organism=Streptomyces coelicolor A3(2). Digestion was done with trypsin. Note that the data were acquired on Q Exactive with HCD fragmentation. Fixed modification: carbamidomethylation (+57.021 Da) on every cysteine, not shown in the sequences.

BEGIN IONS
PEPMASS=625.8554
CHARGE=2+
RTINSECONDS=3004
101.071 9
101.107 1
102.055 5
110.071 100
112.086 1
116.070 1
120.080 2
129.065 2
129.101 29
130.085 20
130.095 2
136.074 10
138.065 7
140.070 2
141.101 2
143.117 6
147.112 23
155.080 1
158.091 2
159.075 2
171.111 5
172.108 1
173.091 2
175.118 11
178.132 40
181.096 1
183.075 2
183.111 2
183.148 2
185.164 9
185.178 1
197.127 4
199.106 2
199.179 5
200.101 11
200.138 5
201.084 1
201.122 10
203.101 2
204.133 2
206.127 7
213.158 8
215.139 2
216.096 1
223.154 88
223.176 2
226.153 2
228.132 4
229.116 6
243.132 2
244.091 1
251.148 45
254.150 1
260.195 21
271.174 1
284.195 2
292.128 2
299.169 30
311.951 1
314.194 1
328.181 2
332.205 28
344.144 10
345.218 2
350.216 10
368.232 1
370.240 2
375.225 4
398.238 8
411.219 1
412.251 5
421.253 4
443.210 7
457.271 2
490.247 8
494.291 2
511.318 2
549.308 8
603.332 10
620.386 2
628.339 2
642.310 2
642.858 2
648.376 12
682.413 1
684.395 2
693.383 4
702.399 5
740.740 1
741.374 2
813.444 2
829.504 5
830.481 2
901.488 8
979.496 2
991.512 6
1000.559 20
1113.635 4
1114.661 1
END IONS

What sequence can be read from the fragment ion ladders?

The neutral mass calculated from the precursor m/z 625.8554 and charge 2+ is 1249.696 Da.

With water plus a proton (19.018) as the starting point, the y ladder from the C-terminus reads:
y1 147.112: +128.094 = K
y2 260.195: +113.083 = L/I
y3 375.225: +115.030 = D
y4 490.247: +115.022 = D
y5 603.332: +113.085 = L/I
y6 702.399: +99.067 = V
y8 901.488: +199.089 = a mass that would fit A + Q
y9 1000.559: +99.071 = V
y10 1113.635: +113.076 = L/I
From the final y ion to the whole peptide (MH+): 137.07 = H

b series, N-terminal residue first, counted from a proton (1.007):
b2 251.148: +250.141 = a mass that would fit H + L/I
b3 350.216: +99.068 = V
b4 421.253: +71.037 = A
b5 549.308: +128.055 = Q
b6 648.376: +99.068 = V
b? 991.512: +343.136 = a gap, left open
Last b ion to MH+ minus water: 241.18 = a mass that would fit K + L/I

Match: HIVAQVIDDIK, calculated mass 1249.703 Da. The mass differences alone cannot distinguish L from I.

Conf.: near certain, 99%
Ions assigned: 101.071 Imm-Q | 101.107 Imm-K | 110.071 Imm-H | 129.101 y1-H2O | 130.085 y1-NH3 | 143.117 int(VA-CO) | 147.112 y1 | 171.111 int(VA) | 172.108 int(AQ-CO) | 185.164 int(IV-CO) | 200.101 int(AQ) | 200.138 int(QV-CO) | 201.122 int(ID-CO) | 213.158 int(IV) | 223.154 a2 | 228.132 int(QV) | 229.116 int(ID) | 251.148 b2 | 260.195 y2 | 284.195 int(IVA) | 299.169 int(VAQ) | 328.181 int(VID) | 332.205 b3-H2O | 344.144 int(IDD) | 350.216 b3 | 375.225 y3 | 398.238 int(VAQV) | 412.251 int(IVAQ) | 421.253 b4 | 443.210 int(VIDD) | 490.247 y4 | 549.308 b5 | 603.332 y5 | 620.386 a6 | 648.376 b6 | 684.395 y6-H2O | 702.399 y6 | 901.488 y8 | 991.512 b9 | 1000.559 y9 | 1113.635 y10